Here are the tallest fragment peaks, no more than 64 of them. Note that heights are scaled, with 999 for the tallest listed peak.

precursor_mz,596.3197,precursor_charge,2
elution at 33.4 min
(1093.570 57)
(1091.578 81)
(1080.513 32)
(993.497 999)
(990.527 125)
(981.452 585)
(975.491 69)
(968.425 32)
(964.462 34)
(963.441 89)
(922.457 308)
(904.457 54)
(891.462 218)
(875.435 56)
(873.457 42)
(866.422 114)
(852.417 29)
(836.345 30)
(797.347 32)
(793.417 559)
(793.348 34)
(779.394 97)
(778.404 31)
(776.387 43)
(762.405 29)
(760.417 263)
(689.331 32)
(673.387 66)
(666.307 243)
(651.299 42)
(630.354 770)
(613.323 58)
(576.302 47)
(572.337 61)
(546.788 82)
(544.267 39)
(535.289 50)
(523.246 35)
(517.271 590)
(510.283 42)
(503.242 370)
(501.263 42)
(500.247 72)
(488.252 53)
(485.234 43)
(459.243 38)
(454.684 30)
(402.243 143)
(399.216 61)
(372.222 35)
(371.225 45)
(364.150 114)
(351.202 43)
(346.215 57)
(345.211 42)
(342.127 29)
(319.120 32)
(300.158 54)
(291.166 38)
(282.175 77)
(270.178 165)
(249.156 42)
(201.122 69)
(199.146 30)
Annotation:
* 199.15 = b2
* 270.18 = b3
* 364.15 = internal AEY
* 371.23 = a4
* 399.22 = b4
* 402.24 = y4
* 488.25 = y9-H2O 2+
* 500.25 = y5-NH3
* 517.27 = y5
* 544.27 = b5-H2O
* 546.79 = y10 2+
* 613.32 = y6-NH3
* 630.35 = y6
* 776.39 = y7-NH3
* 793.42 = y7
* 904.46 = y8-H2O
* 922.46 = y8
* 975.49 = y9-H2O
* 993.50 = y9
Plausible peptides: {"VVAEYLN(deam)GAVR": "good"}
Elemental formula: C53H86N14O17
Calculated mass: 1190.6295 Da
Matched intensity: 54%
Taxon: Homo sapiens
Observed mass: 1190.625 Da

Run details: The sample was taken from Homo sapiens. Sample conditions: material: esophagogastric junction tissue. The protease here was trypsin. Note that the instrument was autoflex.